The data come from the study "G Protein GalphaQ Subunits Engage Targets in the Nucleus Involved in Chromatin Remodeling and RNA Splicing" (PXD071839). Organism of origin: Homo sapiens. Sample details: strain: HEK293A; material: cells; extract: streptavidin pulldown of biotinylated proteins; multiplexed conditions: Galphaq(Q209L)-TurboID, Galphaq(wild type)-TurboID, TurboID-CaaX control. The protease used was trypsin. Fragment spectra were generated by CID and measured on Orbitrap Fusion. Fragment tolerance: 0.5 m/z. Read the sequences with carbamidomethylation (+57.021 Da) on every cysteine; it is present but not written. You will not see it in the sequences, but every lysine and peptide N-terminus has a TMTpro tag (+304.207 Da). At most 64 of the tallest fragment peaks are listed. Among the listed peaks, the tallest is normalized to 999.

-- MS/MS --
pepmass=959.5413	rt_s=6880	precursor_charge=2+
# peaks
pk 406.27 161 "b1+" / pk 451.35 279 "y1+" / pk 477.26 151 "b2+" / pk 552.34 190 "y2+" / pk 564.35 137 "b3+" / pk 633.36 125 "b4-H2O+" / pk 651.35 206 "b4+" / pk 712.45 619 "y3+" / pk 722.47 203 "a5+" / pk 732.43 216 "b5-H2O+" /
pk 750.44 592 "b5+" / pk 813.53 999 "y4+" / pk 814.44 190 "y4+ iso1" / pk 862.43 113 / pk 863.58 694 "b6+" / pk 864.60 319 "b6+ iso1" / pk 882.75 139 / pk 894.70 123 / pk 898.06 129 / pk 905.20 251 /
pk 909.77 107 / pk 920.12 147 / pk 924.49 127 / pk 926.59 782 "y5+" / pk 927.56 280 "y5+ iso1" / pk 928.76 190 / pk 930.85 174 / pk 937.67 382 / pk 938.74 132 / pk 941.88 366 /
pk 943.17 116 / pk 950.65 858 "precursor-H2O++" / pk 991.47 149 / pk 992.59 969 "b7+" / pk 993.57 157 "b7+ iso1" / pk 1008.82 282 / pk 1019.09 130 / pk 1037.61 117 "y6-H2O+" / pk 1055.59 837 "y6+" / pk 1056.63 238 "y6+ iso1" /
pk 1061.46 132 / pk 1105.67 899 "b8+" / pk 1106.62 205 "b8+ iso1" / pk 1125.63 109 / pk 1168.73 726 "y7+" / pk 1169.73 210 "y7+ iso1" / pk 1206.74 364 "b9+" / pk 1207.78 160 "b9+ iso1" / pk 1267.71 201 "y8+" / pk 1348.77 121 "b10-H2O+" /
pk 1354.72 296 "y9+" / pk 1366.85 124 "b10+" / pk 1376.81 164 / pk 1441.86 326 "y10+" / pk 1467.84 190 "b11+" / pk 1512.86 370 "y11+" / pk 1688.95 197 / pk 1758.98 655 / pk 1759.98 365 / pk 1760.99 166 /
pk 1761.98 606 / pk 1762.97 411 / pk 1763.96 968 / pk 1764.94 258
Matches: {"TASSVIELTCTK": "99%"}
PTMs: only the fixed ones | Monoisotopic mass: 1917.0738 Da | Precursor mass error: -3.0 ppm | Matched intensity: 66% | Backbone bonds with an ion: 11 of 11 | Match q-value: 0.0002 | Taxon: Homo sapiens | Neutral mass: 1917.068 Da | Residues the ladder does not order: none